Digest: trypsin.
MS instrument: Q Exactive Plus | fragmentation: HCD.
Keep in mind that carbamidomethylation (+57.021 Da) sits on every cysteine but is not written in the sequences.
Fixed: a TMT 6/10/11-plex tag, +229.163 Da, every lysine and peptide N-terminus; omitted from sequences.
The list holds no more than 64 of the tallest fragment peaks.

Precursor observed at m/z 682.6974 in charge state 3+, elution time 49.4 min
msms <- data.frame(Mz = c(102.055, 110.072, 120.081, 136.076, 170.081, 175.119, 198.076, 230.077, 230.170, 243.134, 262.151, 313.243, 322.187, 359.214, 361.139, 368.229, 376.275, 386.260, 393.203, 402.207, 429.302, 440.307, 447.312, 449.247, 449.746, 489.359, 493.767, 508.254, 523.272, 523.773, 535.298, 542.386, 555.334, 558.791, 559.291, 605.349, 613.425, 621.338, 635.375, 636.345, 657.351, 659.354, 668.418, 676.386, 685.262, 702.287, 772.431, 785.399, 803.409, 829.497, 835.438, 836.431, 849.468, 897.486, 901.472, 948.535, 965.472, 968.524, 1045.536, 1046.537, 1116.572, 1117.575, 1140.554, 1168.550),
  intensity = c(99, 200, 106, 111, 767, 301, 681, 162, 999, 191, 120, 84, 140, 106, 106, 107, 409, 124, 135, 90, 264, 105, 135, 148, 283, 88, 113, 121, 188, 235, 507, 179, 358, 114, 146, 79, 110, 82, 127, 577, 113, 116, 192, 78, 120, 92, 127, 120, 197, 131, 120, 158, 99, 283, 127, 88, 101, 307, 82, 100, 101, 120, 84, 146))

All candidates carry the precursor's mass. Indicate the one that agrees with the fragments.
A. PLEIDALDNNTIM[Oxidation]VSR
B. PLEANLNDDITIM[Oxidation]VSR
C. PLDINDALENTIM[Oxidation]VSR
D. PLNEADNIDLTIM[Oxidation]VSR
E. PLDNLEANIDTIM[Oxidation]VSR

Chosen: C (PLDINDALENTIM[Oxidation]VSR). How many b and y ions does each candidate match? 6 for A, 5 for B, 11 for C, 5 for D and 6 for E.

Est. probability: 99%
Interpreted peaks: {"Imm-E": 102.06, "y(1)": 175.12, "tag ion": 230.17, "y(2)": 262.15, "b(2)": 440.31, "y(4)": 508.25, "b(3)": 555.33, "y(5)": 621.34, "b(4)": 668.42, "y(7)-CH4SO": 772.43, "y(7)": 836.43, "b(6)": 897.49, "y(8)-CH4SO": 901.47, "y(8)": 965.47, "b(7)": 968.52}